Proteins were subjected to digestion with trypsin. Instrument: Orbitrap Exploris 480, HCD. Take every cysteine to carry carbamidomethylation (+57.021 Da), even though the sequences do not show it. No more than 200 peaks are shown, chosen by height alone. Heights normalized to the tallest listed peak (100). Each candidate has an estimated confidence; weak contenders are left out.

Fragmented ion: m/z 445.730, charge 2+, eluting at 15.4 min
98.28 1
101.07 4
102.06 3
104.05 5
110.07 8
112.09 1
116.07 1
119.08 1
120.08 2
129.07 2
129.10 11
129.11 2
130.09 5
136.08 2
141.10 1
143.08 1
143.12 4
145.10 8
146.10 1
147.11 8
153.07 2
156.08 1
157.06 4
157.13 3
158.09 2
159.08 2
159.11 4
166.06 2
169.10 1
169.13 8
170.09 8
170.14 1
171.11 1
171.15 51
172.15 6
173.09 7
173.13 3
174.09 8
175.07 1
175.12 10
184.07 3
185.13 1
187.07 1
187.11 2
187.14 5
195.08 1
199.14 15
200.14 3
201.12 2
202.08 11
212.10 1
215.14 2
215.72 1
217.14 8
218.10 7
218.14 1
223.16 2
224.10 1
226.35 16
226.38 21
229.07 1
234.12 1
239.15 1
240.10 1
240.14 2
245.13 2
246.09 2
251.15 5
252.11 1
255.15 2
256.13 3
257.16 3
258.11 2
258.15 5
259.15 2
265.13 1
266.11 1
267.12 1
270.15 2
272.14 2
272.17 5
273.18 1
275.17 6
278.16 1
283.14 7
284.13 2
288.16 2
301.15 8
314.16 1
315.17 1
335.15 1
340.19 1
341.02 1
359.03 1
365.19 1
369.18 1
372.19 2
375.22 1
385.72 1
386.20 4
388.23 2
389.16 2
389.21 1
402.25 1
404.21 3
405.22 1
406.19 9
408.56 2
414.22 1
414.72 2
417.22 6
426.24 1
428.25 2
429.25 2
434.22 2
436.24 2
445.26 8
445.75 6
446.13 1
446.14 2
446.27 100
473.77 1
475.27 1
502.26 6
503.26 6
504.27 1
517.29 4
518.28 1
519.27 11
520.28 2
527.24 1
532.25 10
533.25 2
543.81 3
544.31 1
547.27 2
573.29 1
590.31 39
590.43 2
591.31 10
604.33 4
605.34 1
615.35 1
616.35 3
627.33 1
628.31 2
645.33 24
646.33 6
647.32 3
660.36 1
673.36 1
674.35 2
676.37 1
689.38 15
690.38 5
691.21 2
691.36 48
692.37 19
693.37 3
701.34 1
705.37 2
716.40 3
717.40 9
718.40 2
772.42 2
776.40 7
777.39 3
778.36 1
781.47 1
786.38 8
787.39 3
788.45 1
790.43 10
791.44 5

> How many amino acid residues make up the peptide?
The peptide is 8 residues long.

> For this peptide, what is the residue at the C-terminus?
Arginine, R.

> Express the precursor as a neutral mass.
889.445 Da; that is (m/z − 1.00728) times 2.

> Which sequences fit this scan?
NSVAIACR
Confidence in the match: very high

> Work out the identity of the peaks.
112.09	imm R-NH3
129.11	imm R
158.09	y1-NH3
174.09	a2
175.12	y1
184.07	b2-H2O
202.08	b2
240.14	int(SVA-H2O)
258.15	int(SVA)
283.14	b3-H2O
284.13	b3-NH3
301.15	b3
335.15	y2
372.19	b4
406.19	y3
519.27	y4
520.28	y4+i
573.29	y5-NH3
590.31	y5
591.31	y5+i
689.38	y6
690.38	y6+i